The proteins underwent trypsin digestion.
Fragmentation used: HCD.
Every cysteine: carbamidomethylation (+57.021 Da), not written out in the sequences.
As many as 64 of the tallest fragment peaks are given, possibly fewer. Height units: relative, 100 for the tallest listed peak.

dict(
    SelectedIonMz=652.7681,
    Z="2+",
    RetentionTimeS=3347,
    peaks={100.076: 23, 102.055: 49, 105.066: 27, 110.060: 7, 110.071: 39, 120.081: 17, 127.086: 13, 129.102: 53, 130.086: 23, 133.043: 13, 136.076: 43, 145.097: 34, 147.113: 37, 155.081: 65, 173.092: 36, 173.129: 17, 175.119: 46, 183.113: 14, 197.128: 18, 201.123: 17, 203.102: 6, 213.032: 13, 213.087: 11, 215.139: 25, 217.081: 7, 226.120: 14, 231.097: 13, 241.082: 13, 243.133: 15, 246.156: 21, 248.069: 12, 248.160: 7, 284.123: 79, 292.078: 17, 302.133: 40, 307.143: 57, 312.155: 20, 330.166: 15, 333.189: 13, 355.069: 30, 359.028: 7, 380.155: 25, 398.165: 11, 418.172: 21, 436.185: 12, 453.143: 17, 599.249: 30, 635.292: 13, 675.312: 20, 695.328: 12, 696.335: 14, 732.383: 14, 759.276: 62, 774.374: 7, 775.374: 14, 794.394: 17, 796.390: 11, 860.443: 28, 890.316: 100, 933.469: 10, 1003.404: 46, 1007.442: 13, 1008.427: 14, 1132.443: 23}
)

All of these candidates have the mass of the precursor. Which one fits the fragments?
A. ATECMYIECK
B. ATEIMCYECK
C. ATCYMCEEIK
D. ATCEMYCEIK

B
Matched b and y ions per candidate: 7 for A, 10 for B, 3 for C and 3 for D.

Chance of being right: 99%
Matched peaks: immonium E at 102.06, y1-H2O at 129.10, y1-NH3 at 130.09, immonium C(cam) at 133.04, immonium Y at 136.08, a2 at 145.10, y1 at 147.11, b2-H2O at 155.08, b2 at 173.09, internal TE-CO at 203.10, internal TE-H2O at 213.09, internal EI-CO at 215.14, internal TE at 231.10, internal EI at 243.13, b3-H2O at 284.12, internal MC at 292.08, b3 at 302.13, y2 at 307.14, y3-H2O at 418.17, y3 at 436.19, internal CYE at 453.14, y4 at 599.25, y5 at 759.28, y6 at 890.32, y7 at 1003.40, y8 at 1132.44